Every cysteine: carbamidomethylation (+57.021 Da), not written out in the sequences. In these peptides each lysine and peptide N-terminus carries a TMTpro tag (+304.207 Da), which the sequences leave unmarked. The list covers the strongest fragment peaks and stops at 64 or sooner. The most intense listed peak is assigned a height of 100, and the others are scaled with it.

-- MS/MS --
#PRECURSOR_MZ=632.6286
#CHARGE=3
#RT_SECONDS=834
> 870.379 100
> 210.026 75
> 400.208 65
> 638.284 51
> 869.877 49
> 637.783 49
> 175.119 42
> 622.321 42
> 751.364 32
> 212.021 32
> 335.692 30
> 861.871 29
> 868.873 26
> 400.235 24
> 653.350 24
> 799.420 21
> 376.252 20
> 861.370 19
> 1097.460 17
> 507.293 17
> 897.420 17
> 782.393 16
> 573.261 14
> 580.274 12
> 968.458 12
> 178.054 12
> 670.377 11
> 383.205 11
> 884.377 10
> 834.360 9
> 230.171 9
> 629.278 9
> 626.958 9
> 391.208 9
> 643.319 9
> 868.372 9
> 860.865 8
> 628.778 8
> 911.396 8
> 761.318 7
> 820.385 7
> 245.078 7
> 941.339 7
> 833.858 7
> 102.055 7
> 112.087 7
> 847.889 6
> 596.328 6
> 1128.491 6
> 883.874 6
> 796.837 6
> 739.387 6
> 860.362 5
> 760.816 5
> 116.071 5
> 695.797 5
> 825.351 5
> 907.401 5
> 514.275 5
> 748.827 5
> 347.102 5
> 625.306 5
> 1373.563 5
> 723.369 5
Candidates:
* AMDECADEGGRPQR: 99%
Elemental formula: C68[13C]7H123N23[15N]2O28S2
Matched intensity: 50%
Protein: Laminin subunit gamma-1 (Lamc1, P02468)
Residues: 34-47
Species: Mus musculus
Observed mass: 1894.864 Da
Specificity: one end was not made by the enzyme
Stretches of unproven order: A6-D7, G9-R11, P12-Q13
Fragment matches:
102.06	immonium E
112.09	immonium R-NH3
175.12	y1
245.08	DE internal
335.69	y6^2+
347.10	CAD internal
376.25	b1
383.21	y3-NH3
391.21	y7-H2O^2+
400.24	y3
507.29	b2
573.26	y10^2+
596.33	y5-NH3
622.32	b3
626.96	precursor-NH3^3+
628.78	y11-H2O^2+
629.28	y11-H2O^2+ iso1
637.78	y11^2+
638.28	y11^2+ iso1
653.35	y6-NH3
670.38	y6
723.37	a4
748.83	b11^2+
751.36	b4
760.82	y13^2+
761.32	y13^2+ iso1
782.39	y7-NH3
799.42	y7
897.42	y8-NH3
911.40	b5
968.46	y9-NH3
1097.46	b7
1128.49	y10-NH3

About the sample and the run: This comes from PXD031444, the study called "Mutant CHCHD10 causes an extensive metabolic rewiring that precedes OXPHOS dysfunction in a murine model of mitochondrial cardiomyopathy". Source species: Mus musculus. Conditions of this sample: material: heart. Protease for the digest: trypsin. Instrument: Orbitrap Fusion Lumos (fragmentation by HCD).